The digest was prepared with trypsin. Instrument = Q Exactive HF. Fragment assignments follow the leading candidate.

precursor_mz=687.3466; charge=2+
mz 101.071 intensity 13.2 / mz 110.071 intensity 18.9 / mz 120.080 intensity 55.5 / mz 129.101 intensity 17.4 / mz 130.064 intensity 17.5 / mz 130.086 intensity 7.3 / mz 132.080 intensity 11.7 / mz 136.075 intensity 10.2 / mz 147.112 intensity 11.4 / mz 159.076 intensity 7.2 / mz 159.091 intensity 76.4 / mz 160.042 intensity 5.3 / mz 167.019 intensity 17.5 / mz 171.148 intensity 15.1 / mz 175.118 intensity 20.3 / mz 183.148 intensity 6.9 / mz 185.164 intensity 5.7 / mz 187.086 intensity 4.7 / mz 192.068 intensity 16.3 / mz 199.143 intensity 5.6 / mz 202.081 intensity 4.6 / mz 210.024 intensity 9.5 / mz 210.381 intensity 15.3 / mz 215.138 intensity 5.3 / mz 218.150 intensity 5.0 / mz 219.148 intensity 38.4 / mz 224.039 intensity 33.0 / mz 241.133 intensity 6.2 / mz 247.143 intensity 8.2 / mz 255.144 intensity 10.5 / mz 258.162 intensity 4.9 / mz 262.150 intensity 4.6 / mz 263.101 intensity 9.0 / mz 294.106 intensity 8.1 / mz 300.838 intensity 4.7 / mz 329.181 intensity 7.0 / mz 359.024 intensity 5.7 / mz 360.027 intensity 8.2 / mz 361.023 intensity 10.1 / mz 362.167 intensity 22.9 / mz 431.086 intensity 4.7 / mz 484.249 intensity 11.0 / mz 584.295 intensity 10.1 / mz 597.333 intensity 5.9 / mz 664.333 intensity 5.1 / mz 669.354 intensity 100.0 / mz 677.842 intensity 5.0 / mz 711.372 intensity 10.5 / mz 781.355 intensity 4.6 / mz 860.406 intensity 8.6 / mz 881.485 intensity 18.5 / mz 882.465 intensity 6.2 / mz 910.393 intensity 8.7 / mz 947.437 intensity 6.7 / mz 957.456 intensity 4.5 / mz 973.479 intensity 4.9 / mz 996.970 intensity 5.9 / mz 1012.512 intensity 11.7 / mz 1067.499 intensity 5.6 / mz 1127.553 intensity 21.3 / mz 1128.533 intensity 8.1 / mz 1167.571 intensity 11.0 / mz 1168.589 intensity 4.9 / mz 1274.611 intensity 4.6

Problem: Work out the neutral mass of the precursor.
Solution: Applying (m/z − 1.00728) × 2 yields 1372.679 Da.

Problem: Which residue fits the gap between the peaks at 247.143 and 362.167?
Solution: The spacing of 115.024 matches aspartate (D), whose residue mass is 115.027.

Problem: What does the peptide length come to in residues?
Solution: 12 residues long.

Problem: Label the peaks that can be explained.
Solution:
m/z 110.071: immonium H
m/z 120.080: immonium F
m/z 129.101: y1-H2O
m/z 130.086: y1-NH3
m/z 147.112: y1
m/z 218.150: y2
m/z 219.148: a2
m/z 247.143: b2
m/z 329.181: y3-H2O
m/z 362.167: b3
m/z 484.249: y4
m/z 597.333: y5
m/z 711.372: y6
m/z 881.485: y8
m/z 1012.512: y9
m/z 1127.553: y10
m/z 1274.611: y11

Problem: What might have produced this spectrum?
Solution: VFDMGINLHEAK
Estimated confidence: secure, 99%
Other possibilities: none found

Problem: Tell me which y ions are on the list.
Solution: y1, y2, y4, y5, y6, y8, y9, y10 and y11.

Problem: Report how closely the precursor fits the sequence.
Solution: A theoretical m/z of 687.3477 puts the error at -1.7 ppm.

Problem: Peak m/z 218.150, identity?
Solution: m/z 218.150 = y2; the last 2 residues (AK), charge 1+.